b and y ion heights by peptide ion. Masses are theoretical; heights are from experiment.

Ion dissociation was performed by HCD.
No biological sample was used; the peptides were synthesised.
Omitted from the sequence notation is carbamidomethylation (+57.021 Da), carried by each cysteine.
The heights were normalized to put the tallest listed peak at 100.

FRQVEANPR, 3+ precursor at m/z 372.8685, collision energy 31
<peaks>
175.119=52 [y1]
272.172=90 [y2]
304.177=31 [b2]
386.215=41 [y3]
432.235=52 [b3]
457.252=100 [y4]
485.265=15 [y8++]
531.304=40 [b4]
586.294=42 [y5]
660.346=29 [b5]
</peaks>

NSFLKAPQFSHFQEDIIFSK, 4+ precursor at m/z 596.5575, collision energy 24
<peaks>
147.113=4 [y1]
202.082=26 [b2]
234.145=5 [y2]
247.652=4 [y4++]
349.151=8 [b3]
381.213=14 [y3]
494.297=15 [y4]
563.793=6 [y9++]
574.954=13 [y14+++]
607.381=6 [y5]
641.332=24 [y16+++]
661.367=4 [b6]
675.838=4 [y11++]
679.026=45 [y17+++]
728.049=100 [y18+++]
749.372=22 [y12++]
757.060=36 [y19+++]
861.928=19 [y14++]
888.921=6 [b15++]
897.446=21 [y15++]
961.494=7 [y16++]
1126.578=4 [y9]
</peaks>

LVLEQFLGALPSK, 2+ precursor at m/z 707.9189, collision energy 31
<peaks>
147.113=9 [y1]
213.160=78 [b2]
234.145=11 [y2]
326.244=17 [b3]
331.198=100 [y3]
343.216=2 [y7++]
444.282=24 [y4]
455.286=9 [b4]
480.779=4 [y9++]
515.319=6 [y5]
572.340=48 [y6]
583.345=5 [b5]
601.843=2 [y11++]
685.424=33 [y7]
730.413=5 [b6]
832.493=40 [y8]
843.497=2 [b7]
960.551=34 [y9]
971.556=7 [b9]
1089.594=40 [y10]
1202.678=53 [y11]
</peaks>